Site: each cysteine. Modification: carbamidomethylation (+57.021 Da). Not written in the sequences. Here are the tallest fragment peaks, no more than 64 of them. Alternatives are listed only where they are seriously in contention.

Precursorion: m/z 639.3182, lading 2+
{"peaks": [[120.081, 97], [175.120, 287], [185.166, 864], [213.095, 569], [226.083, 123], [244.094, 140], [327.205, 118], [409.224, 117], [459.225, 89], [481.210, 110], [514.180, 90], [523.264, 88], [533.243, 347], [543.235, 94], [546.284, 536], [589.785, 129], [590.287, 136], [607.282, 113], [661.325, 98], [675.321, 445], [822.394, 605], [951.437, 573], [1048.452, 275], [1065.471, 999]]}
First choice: VLNEFEHYAR
Confidence: 99%
Mods: none
Formula: C58H84N16O17
Cleavages seen: 8 of 9
Organism: Brucella abortus
Measured neutral mass: 1276.622 Da
Residues the ladder does not order: Y8-A9
Peaks accounted for: {"120.081": "F immonium", "175.120": "y1", "185.166": "a2", "226.083": "internal-NE-H2O", "244.094": "internal-NE", "327.205": "b3", "409.224": "y3", "533.243": "y8++", "546.284": "y4", "589.785": "y9++", "590.287": "y9++ M+1", "675.321": "y5", "822.394": "y6", "951.437": "y7", "1048.452": "y8-NH3", "1065.471": "y8"}

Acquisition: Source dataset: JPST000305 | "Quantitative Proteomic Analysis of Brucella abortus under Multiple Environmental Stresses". This sample is of Brucella abortus origin. Sample details: strain: 104-M; material: cells. Protease used: trypsin. MS used: Q Exactive.